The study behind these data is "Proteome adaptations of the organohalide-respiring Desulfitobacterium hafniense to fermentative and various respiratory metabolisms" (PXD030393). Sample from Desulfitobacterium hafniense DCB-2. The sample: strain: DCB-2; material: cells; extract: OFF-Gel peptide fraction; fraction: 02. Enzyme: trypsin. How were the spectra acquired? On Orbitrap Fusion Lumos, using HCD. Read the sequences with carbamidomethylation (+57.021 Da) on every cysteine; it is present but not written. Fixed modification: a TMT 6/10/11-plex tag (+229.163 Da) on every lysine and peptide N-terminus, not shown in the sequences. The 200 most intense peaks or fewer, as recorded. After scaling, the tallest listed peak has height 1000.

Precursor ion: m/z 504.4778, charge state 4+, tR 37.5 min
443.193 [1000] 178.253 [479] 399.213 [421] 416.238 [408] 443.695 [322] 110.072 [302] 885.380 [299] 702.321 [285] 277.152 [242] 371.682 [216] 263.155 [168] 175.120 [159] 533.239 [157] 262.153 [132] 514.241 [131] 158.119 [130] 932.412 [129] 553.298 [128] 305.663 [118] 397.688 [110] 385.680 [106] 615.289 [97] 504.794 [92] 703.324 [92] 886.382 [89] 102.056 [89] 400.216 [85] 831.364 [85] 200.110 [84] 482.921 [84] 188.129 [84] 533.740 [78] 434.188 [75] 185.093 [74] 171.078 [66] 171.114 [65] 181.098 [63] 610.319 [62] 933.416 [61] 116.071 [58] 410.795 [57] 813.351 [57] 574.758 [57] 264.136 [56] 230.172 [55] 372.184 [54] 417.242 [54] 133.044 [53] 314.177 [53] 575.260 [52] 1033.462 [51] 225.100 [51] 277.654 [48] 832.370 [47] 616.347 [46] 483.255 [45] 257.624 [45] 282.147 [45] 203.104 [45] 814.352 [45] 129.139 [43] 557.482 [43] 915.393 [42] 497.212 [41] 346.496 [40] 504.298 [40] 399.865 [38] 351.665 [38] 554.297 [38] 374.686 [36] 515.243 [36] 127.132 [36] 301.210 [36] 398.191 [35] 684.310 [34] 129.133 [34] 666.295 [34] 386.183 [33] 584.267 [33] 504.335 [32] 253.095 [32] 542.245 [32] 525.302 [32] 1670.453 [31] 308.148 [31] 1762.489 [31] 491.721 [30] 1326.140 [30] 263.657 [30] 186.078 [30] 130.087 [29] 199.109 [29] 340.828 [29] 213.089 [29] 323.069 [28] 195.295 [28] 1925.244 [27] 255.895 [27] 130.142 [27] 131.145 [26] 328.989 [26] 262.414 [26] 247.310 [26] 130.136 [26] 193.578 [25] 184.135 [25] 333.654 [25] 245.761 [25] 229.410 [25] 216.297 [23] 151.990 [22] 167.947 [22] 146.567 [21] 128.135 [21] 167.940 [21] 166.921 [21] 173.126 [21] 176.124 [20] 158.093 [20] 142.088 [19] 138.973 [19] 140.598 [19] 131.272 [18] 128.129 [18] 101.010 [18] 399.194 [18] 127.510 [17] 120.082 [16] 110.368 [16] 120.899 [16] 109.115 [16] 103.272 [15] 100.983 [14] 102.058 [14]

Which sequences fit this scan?
ADHGCDPTTESTDHSR
Posterior probability: 99%

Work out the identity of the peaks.
102.06 imm. E
110.07 imm. H
127.13 reporter ion
128.13 reporter ion
128.14 reporter ion
129.13 reporter ion
129.14 reporter ion
130.14 reporter ion
130.14 reporter ion
131.15 reporter ion
133.04 imm. C(cam)
158.09 y(1)-NH3+
171.11 int PT-CO
175.12 y(1)+
176.12 y(1)+ 13C
181.10 int PT-H2O
185.09 int DP-CO
199.11 int PT
200.11 y(3)++
203.10 int TT
213.09 int DP
225.10 int HS
230.17 intact tag
253.10 int DH
257.62 y(4)++
262.15 y(2)+
277.15 b(3)++
277.65 b(3)++ 13C
301.21 b(1)+
305.66 b(4)++
308.15 y(5)++
351.67 y(6)++
385.68 b(5)++
386.18 b(5)++ 13C
399.21 y(3)+
400.22 y(3)+ 13C
416.24 b(2)+
417.24 b(2)+ 13C
434.19 b(6)-H2O++
443.19 b(6)++
443.70 b(6)++ 13C
491.72 b(7)++
497.21 y(4)-NH3+
514.24 y(4)+
515.24 y(4)+ 13C
525.30 a(3)+
533.24 b(8)-H2O++
533.74 b(8)-H2O++ 13C
542.25 b(8)++
553.30 b(3)+
554.30 b(3)+ 13C
610.32 b(4)+
615.29 y(5)+
684.31 y(6)-H2O+
702.32 y(6)+
703.32 y(6)+ 13C
813.35 y(7)-H2O+
814.35 y(7)-H2O+ 13C
831.36 y(7)+
832.37 y(7)+ 13C
885.38 b(6)+
886.38 b(6)+ 13C
915.39 y(8)-NH3+
932.41 y(8)+
933.42 y(8)+ 13C
1033.46 y(9)+